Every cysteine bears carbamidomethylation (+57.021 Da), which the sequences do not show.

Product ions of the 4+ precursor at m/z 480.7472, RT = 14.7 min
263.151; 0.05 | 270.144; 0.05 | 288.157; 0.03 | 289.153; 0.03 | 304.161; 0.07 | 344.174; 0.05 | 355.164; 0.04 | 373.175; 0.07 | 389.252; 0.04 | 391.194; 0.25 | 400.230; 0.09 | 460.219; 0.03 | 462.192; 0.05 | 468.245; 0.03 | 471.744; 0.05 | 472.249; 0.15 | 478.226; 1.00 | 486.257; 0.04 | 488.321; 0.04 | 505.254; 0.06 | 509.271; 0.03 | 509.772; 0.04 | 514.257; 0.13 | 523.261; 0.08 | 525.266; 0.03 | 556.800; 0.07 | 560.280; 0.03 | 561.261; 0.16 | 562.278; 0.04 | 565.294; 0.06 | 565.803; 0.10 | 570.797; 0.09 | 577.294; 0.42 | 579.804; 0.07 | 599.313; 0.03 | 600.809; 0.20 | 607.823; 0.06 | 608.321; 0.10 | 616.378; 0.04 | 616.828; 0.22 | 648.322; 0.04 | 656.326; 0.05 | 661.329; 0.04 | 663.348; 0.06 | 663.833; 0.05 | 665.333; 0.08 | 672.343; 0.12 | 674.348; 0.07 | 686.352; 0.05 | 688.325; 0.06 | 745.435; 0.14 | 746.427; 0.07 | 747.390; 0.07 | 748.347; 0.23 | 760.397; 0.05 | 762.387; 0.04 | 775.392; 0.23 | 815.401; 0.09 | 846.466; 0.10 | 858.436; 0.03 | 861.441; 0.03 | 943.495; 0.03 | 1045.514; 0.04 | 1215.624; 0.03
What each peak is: 304.161 (y2), 391.194 (y3), 478.226 (y4), 577.294 (y5), 289.153 (y5++), 525.266 (y10++), 373.175 (b3), 486.257 (b4), 1045.514 (b10), 523.261 (b10++), 579.804 (b11++), 1215.624 (b12), 608.321 (b12++), 672.343 (b13++), 460.219 (y4-H2O), 688.325 (y6-NH3), 344.174 (y6-H2O++), 858.436 (y8-NH3), 355.164 (b3-H2O), 468.245 (b4-H2O), 514.257 (b10-H2O++), 570.797 (b11-H2O++), 599.313 (b12-H2O++), 663.833 (b13-NH3++), 270.144 (int. SSL-H2O), 288.157 (int. SSL)
Shortlist:
- EKDLGKAESSLGQVSSER, probability 0.99
PTMs: none
Molecular formula: C78H134N24O32
Error: +0.0 ppm
Bond coverage: 10 of 17
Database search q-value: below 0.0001
Protein match: Flagellar hook-length control protein-like C-terminal domain-containing protein (MXAN_2444, Q1D9K9)
Organism: Myxococcus xanthus
Precursor neutral mass: 1918.960 Da
Likely also present: ITEQVITR (2+), giving 389.252 (y3), 488.321 (y4), 616.378 (y5), 846.466 (y7)

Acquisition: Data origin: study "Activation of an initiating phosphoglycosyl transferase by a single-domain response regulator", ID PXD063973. Biological source: Myxococcus xanthus DK 1622. Experimental condition: strain: DK1622 background; material: cells. Peptides were generated by digestion with trypsin. Spectra from Orbitrap Exploris 480, fragmentation method HCD.